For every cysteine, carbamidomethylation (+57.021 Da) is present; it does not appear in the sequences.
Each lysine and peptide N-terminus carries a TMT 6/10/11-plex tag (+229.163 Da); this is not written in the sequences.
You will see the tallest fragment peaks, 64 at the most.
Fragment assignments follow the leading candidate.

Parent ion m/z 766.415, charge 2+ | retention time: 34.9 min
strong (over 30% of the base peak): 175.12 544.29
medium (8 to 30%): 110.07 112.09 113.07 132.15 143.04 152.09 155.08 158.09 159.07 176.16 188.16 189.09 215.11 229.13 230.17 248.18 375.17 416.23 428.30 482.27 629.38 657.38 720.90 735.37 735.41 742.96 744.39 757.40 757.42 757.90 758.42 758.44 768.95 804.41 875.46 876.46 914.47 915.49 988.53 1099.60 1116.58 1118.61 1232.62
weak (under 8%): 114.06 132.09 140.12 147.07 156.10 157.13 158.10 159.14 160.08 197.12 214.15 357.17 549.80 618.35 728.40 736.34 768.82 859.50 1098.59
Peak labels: 175.12 -> y1 +R, 618.35 -> y6, 804.41 -> y8 +GE, 875.46 -> y9 +A, 988.53 -> y10 +L, 1116.58 -> y11 +Q, 416.23 -> b2 +AD, 544.29 -> b3 +Q, 657.38 -> b4 +L, 728.40 -> b5 +A, 914.47 -> b7 +GE, 1098.59 -> b9 +LA, 158.09 -> y1-17, 229.13 -> y2-17, 549.80 -> y11-18^2+, 629.38 -> a4, 757.42 -> prec-18^2+, 757.90 -> prec-17^2+, 159.07 -> int(SA), 112.09 -> R-17 immonium, 230.17 -> intact tag
Top hit: ADQLAGELATSAR
Estimated probability: 99%
PTMs: only the fixed ones | Bonds covered: 7 of 12 | Source protein: TOG domain-containing protein (HaLaN_32893, A0A6A0AKR1) | Neutral mass: 1530.815 Da

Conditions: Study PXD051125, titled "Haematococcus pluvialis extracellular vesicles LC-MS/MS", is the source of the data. Sample conditions: organism: Haematococcus pluvialis; material: extracellular vesicles from culture medium; treatment: high light (350 µmol/m2/s) and sodium acetate (45 mM) stress; extract: exosome protein extraction kit, tryptic peptides; method: TMT labelling, HPLC fractionation, LC-MS/MS. The digest was prepared with trypsin.